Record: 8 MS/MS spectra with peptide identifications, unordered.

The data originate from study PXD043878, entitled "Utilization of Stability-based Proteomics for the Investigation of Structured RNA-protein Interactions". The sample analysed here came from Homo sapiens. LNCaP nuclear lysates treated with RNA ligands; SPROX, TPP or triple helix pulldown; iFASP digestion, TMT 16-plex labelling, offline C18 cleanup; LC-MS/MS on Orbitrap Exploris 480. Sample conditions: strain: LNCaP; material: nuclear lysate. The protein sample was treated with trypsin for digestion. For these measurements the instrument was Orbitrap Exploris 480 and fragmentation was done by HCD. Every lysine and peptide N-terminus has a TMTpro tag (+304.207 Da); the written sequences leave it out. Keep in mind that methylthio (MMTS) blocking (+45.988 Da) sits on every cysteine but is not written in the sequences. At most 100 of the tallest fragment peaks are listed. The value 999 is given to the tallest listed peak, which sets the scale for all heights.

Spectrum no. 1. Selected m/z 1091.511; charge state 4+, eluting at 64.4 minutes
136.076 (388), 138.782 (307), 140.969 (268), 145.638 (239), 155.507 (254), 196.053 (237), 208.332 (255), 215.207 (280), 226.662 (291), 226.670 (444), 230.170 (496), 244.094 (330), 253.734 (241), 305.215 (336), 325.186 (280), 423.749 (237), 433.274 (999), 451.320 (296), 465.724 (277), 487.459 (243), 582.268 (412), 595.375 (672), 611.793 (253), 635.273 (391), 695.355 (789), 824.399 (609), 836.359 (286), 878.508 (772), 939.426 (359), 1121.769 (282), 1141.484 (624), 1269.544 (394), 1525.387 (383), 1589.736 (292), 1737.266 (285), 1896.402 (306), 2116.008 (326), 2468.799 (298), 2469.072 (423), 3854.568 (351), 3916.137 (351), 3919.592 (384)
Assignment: QCLEDSDAGASNEYDSSPAAWNKEDFPWSGK
Reliability: probable, 90%
Formula: C171[13C]21H283N41[15N]6O64S2
Taxon: Homo sapiens
Peaks accounted for: b1 = 433.274, b3 = 695.355, y5 = 878.508, y3 = 595.375, b7 = 1141.484, b4 = 824.399, b2 = 582.268, b9 = 1269.544, imm. Y = 136.076, b5 = 939.426, tag ion = 305.215, int. DAG = 244.094, y1 = 451.320

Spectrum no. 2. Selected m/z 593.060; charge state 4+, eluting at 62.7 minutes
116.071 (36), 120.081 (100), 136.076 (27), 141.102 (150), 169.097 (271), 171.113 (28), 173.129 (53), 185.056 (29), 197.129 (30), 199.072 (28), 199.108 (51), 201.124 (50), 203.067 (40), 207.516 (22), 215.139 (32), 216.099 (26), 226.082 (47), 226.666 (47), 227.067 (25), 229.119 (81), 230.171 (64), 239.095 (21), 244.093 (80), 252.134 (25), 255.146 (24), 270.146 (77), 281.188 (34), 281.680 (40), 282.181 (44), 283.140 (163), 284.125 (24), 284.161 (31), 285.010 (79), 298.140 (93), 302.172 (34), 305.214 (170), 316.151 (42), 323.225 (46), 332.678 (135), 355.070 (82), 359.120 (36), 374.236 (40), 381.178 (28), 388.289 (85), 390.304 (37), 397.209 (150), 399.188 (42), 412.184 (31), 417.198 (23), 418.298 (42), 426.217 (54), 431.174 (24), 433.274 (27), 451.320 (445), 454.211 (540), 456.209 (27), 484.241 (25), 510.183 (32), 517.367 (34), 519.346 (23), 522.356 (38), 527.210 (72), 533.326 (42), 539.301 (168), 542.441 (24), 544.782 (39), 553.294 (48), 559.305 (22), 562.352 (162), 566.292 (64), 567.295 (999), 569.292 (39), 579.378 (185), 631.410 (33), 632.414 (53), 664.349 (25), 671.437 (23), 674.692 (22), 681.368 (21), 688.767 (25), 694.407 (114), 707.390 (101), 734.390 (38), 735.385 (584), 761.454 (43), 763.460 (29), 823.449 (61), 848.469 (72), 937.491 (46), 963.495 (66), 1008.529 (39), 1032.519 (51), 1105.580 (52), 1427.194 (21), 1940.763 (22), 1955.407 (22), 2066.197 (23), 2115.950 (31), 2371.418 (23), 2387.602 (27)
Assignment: CIPALDSLTPANEDQK
Reliability: confident, 99%
Formula: C89[13C]14H171N21[15N]4O33S2
Taxon: Homo sapiens
Peaks accounted for: b2 = 567.295, b4 = 735.385, b1 = 454.211, y1 = 451.320, int. PA = 169.097, y2 = 579.378, tag ion = 305.214, a2 = 539.301, int. PAN = 283.140, y2-NH3 = 562.352, int. PALD = 397.209, int. PA-CO = 141.102, y3 = 694.407, a4 = 707.390, int. LDS-H2O = 298.140, int. LD = 229.119, int. NE = 244.093, int. TPA = 270.146, int. PANED = 527.210, b5 = 848.469, b6 = 963.495, y4 = 823.449, a1 = 426.217, int. SL-CO = 173.129, y7 = 1105.580, b7-H2O = 1032.519, int. TP = 199.108, int. SL = 201.124, y7^2 = 553.294, int. NE-H2O = 226.082, y5 = 937.491, int. IPA = 282.181, int. LDS = 316.151, y2-NH3^2 = 281.680, int. DS = 203.067, y7-NH3^2 = 544.782, y6 = 1008.529, int. NED = 359.120, int. SLT = 302.172, int. LT = 215.139, int. SLT-H2O = 284.161, int. PANE = 412.184, int. LT-H2O = 197.129, int. DS-H2O = 185.056, int. TP-CO = 171.113, int. NE-CO = 216.099, int. PALDS = 484.241, b3 = 664.349, int. TPA-H2O = 252.134, int. DSLT = 417.198

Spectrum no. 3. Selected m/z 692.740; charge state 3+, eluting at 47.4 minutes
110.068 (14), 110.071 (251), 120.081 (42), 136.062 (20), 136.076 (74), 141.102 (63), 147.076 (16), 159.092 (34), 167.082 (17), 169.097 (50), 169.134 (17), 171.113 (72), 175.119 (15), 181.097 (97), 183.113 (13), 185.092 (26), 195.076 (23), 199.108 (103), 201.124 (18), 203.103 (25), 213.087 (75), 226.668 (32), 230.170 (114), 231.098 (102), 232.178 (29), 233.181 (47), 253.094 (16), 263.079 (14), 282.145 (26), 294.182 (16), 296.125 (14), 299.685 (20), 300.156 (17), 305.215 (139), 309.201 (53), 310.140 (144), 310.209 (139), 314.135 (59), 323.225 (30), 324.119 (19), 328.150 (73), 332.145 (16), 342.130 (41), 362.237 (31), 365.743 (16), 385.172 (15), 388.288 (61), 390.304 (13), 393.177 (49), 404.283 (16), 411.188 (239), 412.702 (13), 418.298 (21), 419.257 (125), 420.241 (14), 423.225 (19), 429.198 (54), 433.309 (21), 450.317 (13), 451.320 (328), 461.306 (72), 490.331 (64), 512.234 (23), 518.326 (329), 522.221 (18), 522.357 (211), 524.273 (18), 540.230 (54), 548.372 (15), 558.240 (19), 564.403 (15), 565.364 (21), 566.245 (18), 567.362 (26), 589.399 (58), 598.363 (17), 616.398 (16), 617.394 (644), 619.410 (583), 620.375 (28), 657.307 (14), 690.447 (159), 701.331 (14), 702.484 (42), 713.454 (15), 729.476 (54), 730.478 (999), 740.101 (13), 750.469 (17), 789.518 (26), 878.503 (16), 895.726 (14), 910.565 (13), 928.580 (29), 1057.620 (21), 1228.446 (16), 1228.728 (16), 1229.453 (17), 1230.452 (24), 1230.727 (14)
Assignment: NVVLPTETEVAPAK
Reliability: confident, 99%
Formula: C81[13C]14H160N18[15N]4O28
Taxon: Homo sapiens
Peaks accounted for: b4 = 730.478, b3 = 617.394, y3 = 619.410, b2 = 518.326, y1 = 451.320, y2 = 522.357, y4 = 690.447, int. PTE-H2O = 310.140, y3^2 = 310.209, tag ion = 305.215, b1 = 419.257, int. PT = 199.108, int. TE = 231.098, int. PT-H2O = 181.097, int. TE-H2O = 213.087, int. PTE = 328.150, int. VA = 171.113, a2 = 490.331, int. AP-CO = 141.102, int. TET-H2O = 314.135, a3 = 589.399, int. PTET = 429.198, int. AP = 169.097, a4 = 702.484, b6 = 928.580, int. EVA-H2O = 282.145, y5 = 789.518, int. TE-CO = 203.103, b7 = 1057.620, y1-H2O = 433.309, int. PTETE = 558.240, int. EVA = 300.156, int. TET = 332.145, b4-NH3 = 713.454, int. PTETEV = 657.307, b6-H2O = 910.565

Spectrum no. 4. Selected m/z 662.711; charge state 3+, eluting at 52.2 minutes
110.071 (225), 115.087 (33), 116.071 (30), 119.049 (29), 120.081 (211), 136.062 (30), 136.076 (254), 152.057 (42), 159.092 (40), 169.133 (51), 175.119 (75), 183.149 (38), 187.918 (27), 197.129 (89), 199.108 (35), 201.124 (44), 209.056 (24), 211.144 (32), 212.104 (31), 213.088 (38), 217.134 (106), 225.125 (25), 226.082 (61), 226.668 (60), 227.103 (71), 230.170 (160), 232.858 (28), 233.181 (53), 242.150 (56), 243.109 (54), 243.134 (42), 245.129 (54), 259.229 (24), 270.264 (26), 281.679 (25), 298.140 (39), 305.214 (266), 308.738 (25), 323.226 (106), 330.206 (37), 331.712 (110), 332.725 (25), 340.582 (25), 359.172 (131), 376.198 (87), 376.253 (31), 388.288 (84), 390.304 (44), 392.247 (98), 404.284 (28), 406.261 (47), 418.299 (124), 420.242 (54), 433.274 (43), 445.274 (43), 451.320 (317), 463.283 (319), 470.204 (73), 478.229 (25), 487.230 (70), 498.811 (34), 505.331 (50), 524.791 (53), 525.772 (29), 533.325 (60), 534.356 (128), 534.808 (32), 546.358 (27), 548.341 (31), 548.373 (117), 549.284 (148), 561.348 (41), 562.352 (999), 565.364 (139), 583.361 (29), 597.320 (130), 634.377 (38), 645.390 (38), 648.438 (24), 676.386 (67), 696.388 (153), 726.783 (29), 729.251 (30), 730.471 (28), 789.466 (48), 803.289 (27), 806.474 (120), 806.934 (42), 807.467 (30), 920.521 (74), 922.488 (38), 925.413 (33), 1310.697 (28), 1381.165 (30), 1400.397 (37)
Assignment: SAVPFNQYLPNK
Reliability: confident, 99%
Formula: C80[13C]14H146N18[15N]4O24
Taxon: Homo sapiens
Peaks accounted for: b3 = 562.352, b2 = 463.283, y1 = 451.320, tag ion = 305.214, imm. Y = 136.076, imm. F = 120.081, y2 = 565.364, int. PFN = 359.172, a3 = 534.356, b5 = 806.474, y3^2 = 331.712, b1 = 392.247, b6 = 920.521, int. PFNQ = 487.230, b2-H2O = 445.274, y3-NH3 = 645.390, y2-NH3 = 548.341, y8-NH3 = 1310.697

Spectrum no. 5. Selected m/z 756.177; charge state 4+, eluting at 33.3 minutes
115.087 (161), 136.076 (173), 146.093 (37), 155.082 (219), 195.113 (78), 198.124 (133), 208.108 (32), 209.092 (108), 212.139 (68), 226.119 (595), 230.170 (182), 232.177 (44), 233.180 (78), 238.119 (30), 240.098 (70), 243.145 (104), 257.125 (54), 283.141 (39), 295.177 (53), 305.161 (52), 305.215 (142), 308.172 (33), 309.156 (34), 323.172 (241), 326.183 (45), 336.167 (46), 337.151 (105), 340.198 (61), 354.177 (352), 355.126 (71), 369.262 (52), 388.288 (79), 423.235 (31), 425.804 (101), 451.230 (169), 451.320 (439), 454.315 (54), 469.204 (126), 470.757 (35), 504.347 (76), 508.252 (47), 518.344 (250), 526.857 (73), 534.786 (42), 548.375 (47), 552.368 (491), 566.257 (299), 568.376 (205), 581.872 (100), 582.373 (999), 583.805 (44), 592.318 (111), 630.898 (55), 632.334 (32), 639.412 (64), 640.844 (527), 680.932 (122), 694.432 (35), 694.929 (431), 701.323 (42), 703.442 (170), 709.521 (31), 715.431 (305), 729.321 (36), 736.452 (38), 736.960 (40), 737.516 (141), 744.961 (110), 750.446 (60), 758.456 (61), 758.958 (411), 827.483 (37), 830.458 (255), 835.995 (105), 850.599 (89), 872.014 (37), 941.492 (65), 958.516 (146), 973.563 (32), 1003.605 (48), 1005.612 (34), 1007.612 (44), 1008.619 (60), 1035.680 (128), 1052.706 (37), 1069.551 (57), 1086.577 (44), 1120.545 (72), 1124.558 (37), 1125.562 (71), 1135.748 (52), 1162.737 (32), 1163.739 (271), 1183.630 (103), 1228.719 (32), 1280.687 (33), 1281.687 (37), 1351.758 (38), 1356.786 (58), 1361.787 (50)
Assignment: KIGQQPQQPGAPPQQDYTK
Reliability: confident, 99%
Formula: C116[13C]21H220N30[15N]6O39
Taxon: Homo sapiens
Peaks accounted for: b5^2 = 582.373, int. QP = 226.119, y8^2 = 640.844, y2 = 552.368, y1 = 451.320, b7^2 = 694.929, b8^2 = 758.958, int. QQP = 354.177, y3 = 715.431, int. PPQQD = 566.257, b5 = 1163.739, y4 = 830.458, b4^2 = 518.344, int. PPQ = 323.172, int. PG = 155.082, imm. Y = 136.076, int. PQQP = 451.230, y5 = 958.516, tag ion = 305.215, b1 = 737.516, int. QP-CO = 198.124, b4 = 1035.680, int. PQQD = 469.204, y7^2 = 592.318, b10^2 = 835.995, y7 = 1183.630, b2^2 = 425.804, b2 = 850.599, int. PP = 195.113, y5-NH3 = 941.492, b8-NH3^2 = 750.446, y6-NH3 = 1069.551, b6^2 = 630.898, b3^2 = 454.315, int. QQ = 257.125, b1^2 = 369.262, a5 = 1135.748, int. PQQPG = 508.252, y6 = 1086.577, y7-NH3^2 = 583.805, y6-H2O^2 = 534.786, int. QPG = 283.141, b10-NH3^2 = 827.483, y8 M+1 = 1281.687, int. PPQQDY = 729.321, y5-H2O^2 = 470.757, y8 = 1280.687, y8-NH3^2 = 632.334, a1 = 709.521

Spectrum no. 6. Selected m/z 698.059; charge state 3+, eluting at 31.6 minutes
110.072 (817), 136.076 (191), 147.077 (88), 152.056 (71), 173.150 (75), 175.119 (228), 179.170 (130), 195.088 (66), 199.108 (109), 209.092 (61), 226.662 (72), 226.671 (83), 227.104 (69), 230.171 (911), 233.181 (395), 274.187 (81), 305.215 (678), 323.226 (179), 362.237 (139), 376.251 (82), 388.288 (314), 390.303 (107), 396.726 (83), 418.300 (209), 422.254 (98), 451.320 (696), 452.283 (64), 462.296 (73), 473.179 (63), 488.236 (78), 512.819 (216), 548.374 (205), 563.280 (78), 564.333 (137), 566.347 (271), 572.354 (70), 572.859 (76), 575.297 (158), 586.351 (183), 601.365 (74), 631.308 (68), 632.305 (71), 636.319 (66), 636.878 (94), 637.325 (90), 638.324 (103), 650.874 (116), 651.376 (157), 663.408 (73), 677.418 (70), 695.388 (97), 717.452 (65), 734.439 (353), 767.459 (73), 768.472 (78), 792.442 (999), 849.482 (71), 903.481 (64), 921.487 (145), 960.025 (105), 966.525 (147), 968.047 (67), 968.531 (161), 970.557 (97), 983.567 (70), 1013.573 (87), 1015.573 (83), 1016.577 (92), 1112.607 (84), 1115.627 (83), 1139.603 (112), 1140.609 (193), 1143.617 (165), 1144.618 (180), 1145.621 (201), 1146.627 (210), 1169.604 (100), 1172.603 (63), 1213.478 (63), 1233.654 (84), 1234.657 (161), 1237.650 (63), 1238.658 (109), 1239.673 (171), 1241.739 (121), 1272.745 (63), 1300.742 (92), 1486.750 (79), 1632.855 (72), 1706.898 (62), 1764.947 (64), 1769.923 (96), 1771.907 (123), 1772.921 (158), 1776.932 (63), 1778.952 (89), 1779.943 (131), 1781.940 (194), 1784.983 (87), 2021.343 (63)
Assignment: GKETFEPEDK
Reliability: confident, 99%
Formula: C75[13C]21H153N15[15N]6O29
Taxon: Homo sapiens
Peaks accounted for: y4 = 792.442, y1 = 451.320, tag ion = 305.215, y2 = 566.347, b4^2 = 512.819, b5^2 = 586.351, b6^2 M+1 = 651.376, y5 = 921.487, b1 = 362.237, b6^2 = 650.874, y7 = 1169.604, y3 = 695.388, b6 = 1300.742, y4^2 = 396.726, b3^2 = 462.296, y5-H2O = 903.481, a6 = 1272.745

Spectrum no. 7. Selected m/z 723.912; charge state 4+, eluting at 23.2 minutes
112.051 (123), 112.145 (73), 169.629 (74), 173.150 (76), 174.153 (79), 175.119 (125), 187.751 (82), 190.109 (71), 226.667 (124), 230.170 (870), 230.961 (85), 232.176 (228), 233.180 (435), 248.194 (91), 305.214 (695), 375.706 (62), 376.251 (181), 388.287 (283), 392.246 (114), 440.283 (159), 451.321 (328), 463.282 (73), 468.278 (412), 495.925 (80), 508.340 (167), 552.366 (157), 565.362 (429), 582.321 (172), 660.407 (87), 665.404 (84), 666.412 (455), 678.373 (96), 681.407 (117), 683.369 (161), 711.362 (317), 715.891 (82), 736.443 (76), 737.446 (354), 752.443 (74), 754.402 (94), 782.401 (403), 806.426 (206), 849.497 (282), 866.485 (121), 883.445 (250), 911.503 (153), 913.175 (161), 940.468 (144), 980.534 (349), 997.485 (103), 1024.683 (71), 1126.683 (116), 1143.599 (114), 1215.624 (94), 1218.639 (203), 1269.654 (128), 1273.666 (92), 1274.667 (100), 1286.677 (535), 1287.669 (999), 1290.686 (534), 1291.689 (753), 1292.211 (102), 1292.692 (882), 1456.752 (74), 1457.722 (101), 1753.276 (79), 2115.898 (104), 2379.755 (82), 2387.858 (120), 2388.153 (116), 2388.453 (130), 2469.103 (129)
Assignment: ASSQQEKEDKPAETK
Reliability: probable, 90%
Formula: C100[13C]28H214N24[15N]8O41
Taxon: Homo sapiens
Peaks accounted for: tag ion = 305.214, y1 = 451.321, y5 = 849.497, b5 = 806.426, b1 = 376.251, y2 = 552.366, y3 = 681.407, b4 = 678.373, y4 = 752.443, b2 = 463.282

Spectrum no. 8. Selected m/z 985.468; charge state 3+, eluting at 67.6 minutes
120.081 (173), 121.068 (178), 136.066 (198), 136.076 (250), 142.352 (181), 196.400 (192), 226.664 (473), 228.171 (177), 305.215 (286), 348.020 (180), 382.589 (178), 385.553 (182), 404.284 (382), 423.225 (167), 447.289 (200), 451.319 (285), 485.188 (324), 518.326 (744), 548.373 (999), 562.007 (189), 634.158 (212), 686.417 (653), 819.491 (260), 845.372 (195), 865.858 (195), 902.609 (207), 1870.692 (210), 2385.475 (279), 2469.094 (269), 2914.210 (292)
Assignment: AAAPAPEEEMDECEQALAAEPK
Reliability: probable, 90%
Formula: C112[13C]14H202N26[15N]4O44S3
Taxon: Homo sapiens
Peaks accounted for: y2 = 548.373, b3 = 518.326, b5 = 686.417, int. PEEE = 485.188, tag ion = 305.215, y1 = 451.319, y5 = 819.491, b2 = 447.289